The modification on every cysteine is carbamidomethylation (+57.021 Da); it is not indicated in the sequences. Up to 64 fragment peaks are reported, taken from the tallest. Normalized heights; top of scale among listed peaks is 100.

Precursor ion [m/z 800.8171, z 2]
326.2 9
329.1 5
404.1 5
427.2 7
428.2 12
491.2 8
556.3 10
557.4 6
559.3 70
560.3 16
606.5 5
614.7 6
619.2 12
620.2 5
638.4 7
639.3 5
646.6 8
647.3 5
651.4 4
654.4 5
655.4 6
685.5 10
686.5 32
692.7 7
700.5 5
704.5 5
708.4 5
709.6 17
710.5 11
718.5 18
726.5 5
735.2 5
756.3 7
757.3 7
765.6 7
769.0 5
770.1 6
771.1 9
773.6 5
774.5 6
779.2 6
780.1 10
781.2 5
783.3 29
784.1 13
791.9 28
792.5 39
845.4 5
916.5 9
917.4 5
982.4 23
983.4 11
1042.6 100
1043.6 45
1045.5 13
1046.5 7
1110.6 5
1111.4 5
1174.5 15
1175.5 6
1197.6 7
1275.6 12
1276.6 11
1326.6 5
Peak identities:
326.2  y(2) +CF
427.2  y(3) +T
556.3  y(4) +E
685.5  y(5) +E
756.3  y(6) +A
982.4  y(8) +PE
1110.6  y(9) +K
1197.6  y(10) +S
1326.6  y(11) +E
404.1  b(3) +NCE
491.2  b(4) +S
619.2  b(5) +K
845.4  b(7) +PE
916.5  b(8) +A
1045.5  b(9) +E
1174.5  b(10) +E
1275.6  b(11) +T
718.5  b(12)^2+ +C
791.9  precursor-H2O^2+
620.2  b(5) M+1
917.4  b(8) M+1
983.4  y(8) M+1
1046.5  b(9) M+1
1175.5  b(10) M+1
1276.6  b(11) M+1
Candidate: NCESKPEAEETCF [secure, 99%]
PTMs: only the fixed ones
Calculated mass: 1599.6181 Da
Precursor error: +1.0 ppm
Intensity explained: 31%
From protein: Fibronectin (FN1, P02751)
Location: 86-98
Protein's organism: Homo sapiens
Observed mass: 1599.620 Da

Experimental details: The sample was obtained from Homo sapiens. The sample: method: Orbitrap Fusion Lumos, chymotrypsin digest, CID. enzyme=chymotrypsin. For these spectra the fragmentation method was CID. Fragment masses are of low resolution, good to about 0.5 m/z.